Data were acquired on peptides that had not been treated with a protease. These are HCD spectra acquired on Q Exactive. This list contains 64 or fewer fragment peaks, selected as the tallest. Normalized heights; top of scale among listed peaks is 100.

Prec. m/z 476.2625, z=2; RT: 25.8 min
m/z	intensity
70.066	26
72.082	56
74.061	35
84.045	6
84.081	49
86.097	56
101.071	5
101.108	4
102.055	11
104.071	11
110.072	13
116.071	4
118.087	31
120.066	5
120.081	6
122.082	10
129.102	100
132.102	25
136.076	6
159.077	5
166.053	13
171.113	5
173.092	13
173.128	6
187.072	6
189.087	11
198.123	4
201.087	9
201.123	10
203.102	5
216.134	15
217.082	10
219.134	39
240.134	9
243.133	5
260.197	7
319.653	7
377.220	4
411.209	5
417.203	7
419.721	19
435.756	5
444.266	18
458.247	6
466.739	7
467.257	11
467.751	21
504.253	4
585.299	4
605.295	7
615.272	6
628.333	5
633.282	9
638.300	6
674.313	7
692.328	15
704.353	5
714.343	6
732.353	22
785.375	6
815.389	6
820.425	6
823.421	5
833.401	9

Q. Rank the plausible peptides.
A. KEM[+15.9949]VTSKL
Conf.: 0.99
Next best: none close

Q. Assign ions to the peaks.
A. 72.082 = immonium V | 74.061 = immonium T | 84.045 = immonium E-H2O | 84.081 = immonium K-NH3 | 86.097 = immonium L/I | 101.108 = a1 | 102.055 = immonium E | 132.102 = y1 | 240.134 = b2-H2O | 260.197 = y2 | 444.266 = parent-CH4SO^2 | 467.257 = parent-H2O^2 | 467.751 = parent-NH3^2 | 504.253 = b4 | 605.295 = b5 | 628.333 = b6-CH4SO | 674.313 = b6-H2O | 692.328 = b6 | 820.425 = b7 | 823.421 = y7

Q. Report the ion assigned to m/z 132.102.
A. mz=132.102; ion=y1; description=the last residue (L), charge 1+

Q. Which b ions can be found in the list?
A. b4, b5, b6 and b7.

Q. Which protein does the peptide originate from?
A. EH domain-containing protein 4 (EHD4, Q9H223), residues 472 to 479.